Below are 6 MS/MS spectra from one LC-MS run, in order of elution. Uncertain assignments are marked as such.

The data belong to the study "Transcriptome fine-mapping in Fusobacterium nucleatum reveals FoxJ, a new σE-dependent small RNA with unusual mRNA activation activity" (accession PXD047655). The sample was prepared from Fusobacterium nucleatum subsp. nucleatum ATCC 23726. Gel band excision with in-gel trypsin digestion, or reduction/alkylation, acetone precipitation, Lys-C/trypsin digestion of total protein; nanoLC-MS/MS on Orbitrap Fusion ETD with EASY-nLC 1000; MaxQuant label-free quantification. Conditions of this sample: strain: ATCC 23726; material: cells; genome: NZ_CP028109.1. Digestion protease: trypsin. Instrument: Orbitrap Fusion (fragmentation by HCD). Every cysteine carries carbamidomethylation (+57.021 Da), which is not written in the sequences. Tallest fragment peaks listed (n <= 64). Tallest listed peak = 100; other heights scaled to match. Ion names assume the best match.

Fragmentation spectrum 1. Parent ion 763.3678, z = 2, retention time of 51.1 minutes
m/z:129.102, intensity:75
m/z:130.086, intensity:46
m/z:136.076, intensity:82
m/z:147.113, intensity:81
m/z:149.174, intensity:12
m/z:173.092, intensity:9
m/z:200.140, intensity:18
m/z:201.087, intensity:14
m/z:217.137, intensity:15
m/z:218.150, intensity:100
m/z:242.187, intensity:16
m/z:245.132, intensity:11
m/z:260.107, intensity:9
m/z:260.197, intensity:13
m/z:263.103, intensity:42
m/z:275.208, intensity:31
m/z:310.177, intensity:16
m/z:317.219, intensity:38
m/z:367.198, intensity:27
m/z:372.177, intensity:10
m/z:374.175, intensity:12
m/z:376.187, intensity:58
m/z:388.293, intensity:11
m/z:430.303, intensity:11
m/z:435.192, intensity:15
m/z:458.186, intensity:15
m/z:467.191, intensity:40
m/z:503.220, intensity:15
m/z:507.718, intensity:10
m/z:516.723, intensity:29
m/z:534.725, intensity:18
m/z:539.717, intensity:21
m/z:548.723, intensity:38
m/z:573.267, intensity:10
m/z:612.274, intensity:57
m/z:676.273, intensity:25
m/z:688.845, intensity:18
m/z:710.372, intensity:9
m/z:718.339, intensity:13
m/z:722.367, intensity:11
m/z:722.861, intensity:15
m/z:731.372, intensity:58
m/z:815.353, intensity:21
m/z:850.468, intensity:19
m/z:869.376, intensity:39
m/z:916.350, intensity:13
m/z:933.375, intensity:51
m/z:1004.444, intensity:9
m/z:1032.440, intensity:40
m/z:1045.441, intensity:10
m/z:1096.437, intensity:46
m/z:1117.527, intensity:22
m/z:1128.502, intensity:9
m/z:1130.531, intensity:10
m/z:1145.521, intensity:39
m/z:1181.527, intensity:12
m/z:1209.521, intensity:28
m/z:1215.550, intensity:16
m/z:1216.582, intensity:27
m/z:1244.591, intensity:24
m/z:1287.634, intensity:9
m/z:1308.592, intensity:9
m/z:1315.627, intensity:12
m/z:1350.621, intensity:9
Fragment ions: 129.102: y1-H2O, 130.086: y1-NH3, 136.076: immonium Y, 147.113: y1, 173.092: internal-AE-CO, 200.140: y2-H2O, 201.087: internal-AE, 218.150: y2, 317.219: y3, 430.303: y4, 458.186: b8-H2O^2, 467.191: b8^2, 539.717: b9-H2O^2, 548.723: b9^2, 612.274: b5-CH4SO, 676.273: b5, 731.372: parent-CH4SO^2, 850.468: y8, 869.376: b8-CH4SO, 916.350: b8-NH3, 933.375: b8, 1032.440: b9-CH4SO, 1096.437: b9, 1145.521: b10-CH4SO, 1181.527: a10, 1209.521: b10, 1244.591: b11-CH4SO, 1308.592: b11, 1315.627: b12-CH4SO
Match: QM[+15.9949]REN[+0.9840]GAEYLVAK
Reliability: very strong, 98%
Elemental formula: C64H104N18O23S | Calculated mass: 1524.7242 Da | Explained intensity: 64% | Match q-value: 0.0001 | Observed mass: 1524.721 Da | Stretches of unproven order: Q1-N5, G6-E8

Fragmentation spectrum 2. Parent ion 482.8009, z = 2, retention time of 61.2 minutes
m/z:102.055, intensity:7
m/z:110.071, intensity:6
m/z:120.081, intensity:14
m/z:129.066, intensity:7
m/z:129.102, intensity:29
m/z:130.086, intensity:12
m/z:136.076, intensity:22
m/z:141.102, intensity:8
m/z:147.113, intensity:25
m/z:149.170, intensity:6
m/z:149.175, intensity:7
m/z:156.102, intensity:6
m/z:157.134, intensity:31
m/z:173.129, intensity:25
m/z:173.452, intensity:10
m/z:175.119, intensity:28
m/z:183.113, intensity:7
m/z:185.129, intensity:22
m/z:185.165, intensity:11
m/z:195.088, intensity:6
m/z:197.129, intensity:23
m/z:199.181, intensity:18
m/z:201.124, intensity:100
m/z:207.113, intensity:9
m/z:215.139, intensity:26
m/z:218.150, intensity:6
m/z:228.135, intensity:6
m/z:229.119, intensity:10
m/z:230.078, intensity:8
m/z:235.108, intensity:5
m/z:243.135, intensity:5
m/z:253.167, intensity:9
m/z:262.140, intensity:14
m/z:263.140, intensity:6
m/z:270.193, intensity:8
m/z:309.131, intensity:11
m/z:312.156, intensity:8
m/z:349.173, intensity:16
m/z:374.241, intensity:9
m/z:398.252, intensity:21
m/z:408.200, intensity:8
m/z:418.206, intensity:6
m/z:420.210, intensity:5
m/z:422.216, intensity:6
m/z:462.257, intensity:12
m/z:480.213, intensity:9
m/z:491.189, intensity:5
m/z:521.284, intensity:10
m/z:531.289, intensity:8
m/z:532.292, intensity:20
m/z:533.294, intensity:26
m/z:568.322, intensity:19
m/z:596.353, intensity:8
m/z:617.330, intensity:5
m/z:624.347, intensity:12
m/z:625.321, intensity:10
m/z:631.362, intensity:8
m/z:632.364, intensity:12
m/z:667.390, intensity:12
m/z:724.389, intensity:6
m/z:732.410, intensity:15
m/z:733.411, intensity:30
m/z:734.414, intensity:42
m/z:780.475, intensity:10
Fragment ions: 110.071: immonium H, 129.102: y1-H2O, 130.086: y1-NH3, 147.113: y1, 157.134: a2, 185.129: b2, 374.241: y3, 568.322: y5, 667.390: y6, 780.475: y7
Match: ALLVGHNIK
Reliability: strong, 85%
Elemental formula: C44H77N13O11 | Calculated mass: 963.5866 Da | Explained intensity: 19% | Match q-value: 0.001 | Observed mass: 963.587 Da | Stretches of unproven order: A1-L2, G5-H6, N7-I8

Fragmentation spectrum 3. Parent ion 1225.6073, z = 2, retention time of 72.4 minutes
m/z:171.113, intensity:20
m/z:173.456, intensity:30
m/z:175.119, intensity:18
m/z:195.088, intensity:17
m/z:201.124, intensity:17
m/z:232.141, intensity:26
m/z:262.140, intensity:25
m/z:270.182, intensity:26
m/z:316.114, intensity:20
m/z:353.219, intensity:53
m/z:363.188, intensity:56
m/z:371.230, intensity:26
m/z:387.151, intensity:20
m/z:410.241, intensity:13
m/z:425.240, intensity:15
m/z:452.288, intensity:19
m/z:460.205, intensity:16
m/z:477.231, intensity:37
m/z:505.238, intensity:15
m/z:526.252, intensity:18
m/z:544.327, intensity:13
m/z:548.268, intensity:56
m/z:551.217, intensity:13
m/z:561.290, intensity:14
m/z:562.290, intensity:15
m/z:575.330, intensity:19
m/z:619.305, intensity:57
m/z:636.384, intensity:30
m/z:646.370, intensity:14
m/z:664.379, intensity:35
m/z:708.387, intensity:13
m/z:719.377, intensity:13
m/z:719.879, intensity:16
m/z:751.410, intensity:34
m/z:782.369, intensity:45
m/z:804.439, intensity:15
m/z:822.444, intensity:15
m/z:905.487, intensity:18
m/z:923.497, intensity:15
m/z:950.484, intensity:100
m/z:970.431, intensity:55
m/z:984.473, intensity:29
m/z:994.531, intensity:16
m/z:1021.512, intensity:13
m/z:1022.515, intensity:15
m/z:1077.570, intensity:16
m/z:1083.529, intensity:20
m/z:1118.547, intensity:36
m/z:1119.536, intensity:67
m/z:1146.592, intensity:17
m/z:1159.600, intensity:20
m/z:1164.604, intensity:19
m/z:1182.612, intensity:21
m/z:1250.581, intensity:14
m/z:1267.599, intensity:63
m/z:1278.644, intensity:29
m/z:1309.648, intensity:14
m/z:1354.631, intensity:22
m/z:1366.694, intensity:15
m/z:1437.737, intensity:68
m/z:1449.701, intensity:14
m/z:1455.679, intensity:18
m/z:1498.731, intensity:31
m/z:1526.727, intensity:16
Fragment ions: 171.113: b2, 195.088: internal-GH, 201.124: internal-VT, 262.140: y2, 270.182: b3, 353.219: b4-H2O, 363.188: y3, 371.230: b4, 452.288: b5-H2O, 460.205: y4-NH3, 477.231: y4, 548.268: y5, 619.305: y6, 636.384: a7, 646.370: b7-H2O, 664.379: b7, 751.410: b8, 782.369: y7, 804.439: b9-H2O, 822.444: b9, 905.487: b10-H2O, 923.497: b10, 970.431: y9, 994.531: b11, 1077.570: b12-H2O, 1164.604: b13-H2O, 1182.612: b13, 1250.581: y12-NH3, 1267.599: y12, 1354.631: y13, 1366.694: b15, 1455.679: y14, 1526.727: y15
Match: GIVTVGHSATATSPSIGMYAANTDK isolated at M+1
Reliability: very strong, 99%
Elemental formula: C104H169N29O37S | Calculated mass: 2448.1955 Da | Explained intensity: 55% | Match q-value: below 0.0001 | Observed mass: 2449.200 Da (M+1 peak) | Stretches of unproven order: G1-I2, V5-H7, P14-S15, G17-M18, D24-K25

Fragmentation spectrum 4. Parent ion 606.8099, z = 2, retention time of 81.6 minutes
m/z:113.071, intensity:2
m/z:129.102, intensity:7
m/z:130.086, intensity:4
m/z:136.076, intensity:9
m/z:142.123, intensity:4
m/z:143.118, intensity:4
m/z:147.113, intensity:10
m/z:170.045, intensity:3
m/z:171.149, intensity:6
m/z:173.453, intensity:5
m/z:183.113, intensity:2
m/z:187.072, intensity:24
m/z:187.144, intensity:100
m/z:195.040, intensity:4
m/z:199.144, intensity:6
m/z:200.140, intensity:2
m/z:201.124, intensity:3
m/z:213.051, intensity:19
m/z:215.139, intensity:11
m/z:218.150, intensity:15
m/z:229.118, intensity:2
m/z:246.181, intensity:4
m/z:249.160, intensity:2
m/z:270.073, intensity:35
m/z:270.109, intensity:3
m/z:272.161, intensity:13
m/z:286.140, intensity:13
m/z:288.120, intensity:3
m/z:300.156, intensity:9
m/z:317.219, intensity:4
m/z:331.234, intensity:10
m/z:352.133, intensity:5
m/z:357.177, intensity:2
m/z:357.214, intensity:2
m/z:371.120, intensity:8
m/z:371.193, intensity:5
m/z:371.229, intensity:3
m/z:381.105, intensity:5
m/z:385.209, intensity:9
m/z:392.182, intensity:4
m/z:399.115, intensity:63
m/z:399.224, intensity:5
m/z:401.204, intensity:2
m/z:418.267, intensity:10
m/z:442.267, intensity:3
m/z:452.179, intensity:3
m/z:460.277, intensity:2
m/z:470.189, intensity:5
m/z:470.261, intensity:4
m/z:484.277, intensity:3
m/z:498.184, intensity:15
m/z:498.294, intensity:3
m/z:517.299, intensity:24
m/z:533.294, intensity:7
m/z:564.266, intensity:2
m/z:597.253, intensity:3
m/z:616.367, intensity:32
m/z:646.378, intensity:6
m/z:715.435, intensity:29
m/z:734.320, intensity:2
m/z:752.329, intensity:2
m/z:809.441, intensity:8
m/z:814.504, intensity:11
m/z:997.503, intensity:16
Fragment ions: 129.102: y1-H2O, 130.086: y1-NH3, 147.113: y1, 171.149: internal-VV-CO, 187.072: internal-GE, 195.040: b2-H2O, 199.144: internal-VV, 200.140: y2-H2O, 201.124: y2-NH3, 213.051: b2, 218.150: y2, 229.118: internal-EV, 270.073: b3, 286.140: internal-GEV, 300.156: internal-GEI, 331.234: y3, 371.120: a4, 371.193: internal-GEIA, 381.105: b4-H2O, 385.209: internal-GEVV, 399.115: b4, 399.224: internal-VGEI, 442.267: y4-H2O, 460.277: y4, 470.189: a5, 498.184: b5, 517.299: y5, 597.253: b6, 616.367: y6, 715.435: y7, 814.504: y8
Match: DN[-17.0265]GEVVVGEIAK
Reliability: moderate, 75%
Observed mass: 1211.605 Da

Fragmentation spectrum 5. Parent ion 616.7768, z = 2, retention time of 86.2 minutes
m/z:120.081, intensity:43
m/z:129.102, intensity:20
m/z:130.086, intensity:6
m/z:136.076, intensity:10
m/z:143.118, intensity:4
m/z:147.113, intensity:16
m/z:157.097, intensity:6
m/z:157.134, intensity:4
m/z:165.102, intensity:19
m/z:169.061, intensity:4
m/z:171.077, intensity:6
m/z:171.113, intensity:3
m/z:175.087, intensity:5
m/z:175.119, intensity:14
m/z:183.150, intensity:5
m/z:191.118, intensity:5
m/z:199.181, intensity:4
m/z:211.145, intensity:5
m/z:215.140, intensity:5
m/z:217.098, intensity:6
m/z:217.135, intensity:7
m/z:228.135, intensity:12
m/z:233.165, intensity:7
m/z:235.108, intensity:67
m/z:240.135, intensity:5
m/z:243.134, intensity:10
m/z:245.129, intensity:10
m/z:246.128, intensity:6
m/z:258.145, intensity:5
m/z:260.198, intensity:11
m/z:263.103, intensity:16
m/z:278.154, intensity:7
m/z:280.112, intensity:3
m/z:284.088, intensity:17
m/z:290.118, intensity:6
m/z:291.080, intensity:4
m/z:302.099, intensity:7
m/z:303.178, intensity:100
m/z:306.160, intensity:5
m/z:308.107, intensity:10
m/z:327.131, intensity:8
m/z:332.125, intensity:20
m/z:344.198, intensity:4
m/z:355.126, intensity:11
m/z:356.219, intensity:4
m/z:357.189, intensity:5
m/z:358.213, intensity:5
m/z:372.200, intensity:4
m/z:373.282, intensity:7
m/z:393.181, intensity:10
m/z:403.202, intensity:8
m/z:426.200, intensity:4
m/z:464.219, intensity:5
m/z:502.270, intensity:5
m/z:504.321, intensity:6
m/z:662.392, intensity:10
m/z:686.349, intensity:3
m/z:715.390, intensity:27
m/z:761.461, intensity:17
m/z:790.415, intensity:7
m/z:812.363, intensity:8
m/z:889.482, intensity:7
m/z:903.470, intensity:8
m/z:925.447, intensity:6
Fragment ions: 120.081: immonium F, 129.102: y1-H2O, 130.086: y1-NH3, 147.113: y1, 278.154: y2, 280.112: a2, 308.107: b2, 393.181: y3, 464.219: y4, 812.363: y7, 925.447: y8
Match: FCINSFAN[+0.9840]MK
Reliability: strong, 90%
Elemental formula: C54H81N13O16S2 | Calculated mass: 1231.5366 Da | Explained intensity: 19% | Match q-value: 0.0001 | Observed mass: 1231.539 Da | Stretches of unproven order: F1-C2, N4-F6

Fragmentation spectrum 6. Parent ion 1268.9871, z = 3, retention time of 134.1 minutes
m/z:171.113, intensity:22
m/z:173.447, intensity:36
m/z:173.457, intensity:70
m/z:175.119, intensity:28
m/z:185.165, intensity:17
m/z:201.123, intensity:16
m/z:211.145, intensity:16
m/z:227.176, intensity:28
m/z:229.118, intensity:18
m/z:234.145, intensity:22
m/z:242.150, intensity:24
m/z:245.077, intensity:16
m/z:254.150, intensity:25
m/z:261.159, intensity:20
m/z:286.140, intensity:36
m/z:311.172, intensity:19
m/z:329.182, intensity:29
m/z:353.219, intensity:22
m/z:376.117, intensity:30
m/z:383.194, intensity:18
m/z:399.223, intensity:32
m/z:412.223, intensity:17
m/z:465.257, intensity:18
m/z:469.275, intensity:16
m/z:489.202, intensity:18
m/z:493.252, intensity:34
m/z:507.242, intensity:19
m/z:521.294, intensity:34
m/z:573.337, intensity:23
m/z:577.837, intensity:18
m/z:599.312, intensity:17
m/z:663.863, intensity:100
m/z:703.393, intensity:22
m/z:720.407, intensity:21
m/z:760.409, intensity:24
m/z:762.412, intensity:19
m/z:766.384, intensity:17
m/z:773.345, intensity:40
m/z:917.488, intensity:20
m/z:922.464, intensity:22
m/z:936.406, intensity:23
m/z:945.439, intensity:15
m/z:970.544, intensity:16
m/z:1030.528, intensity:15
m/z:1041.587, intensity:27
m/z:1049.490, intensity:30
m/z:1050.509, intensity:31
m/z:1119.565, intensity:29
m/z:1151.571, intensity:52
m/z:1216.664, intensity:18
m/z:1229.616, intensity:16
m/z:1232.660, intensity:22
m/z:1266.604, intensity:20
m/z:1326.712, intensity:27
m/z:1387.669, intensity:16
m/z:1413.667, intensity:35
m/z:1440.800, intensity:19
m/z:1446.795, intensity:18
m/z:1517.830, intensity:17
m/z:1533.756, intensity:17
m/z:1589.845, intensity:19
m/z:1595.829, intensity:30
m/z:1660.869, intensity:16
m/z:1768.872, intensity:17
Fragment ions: 171.113: b2, 234.145: y2, 242.150: b3, 286.140: internal-LGD, 399.223: internal-LGDL, 465.257: a5, 493.252: b5, 507.242: y5, 521.294: b11^2, 577.837: b12^2, 663.863: b14^2, 703.393: b7, 720.407: b15^2, 760.409: b8, 773.345: y7, 936.406: y8, 970.544: b10, 1041.587: b11, 1049.490: y9, 1326.712: b14
Match: LGANHPIGPLALGDLIGLDVCLAIM[+15.9949]DVLYHETGDSK isolated at M+1
Reliability: strong, 90%
Elemental formula: C168H271N43O53S2 | Calculated mass: 3802.9274 Da | Explained intensity: 37% | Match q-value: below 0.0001 | Observed mass: 3803.939 Da (M+1 peak) | Stretches of unproven order: L1-G2, N4-H5, P6-I7, P9-L10, G13-D14, I16-V27, H30-E31, T32-D34, S35-K36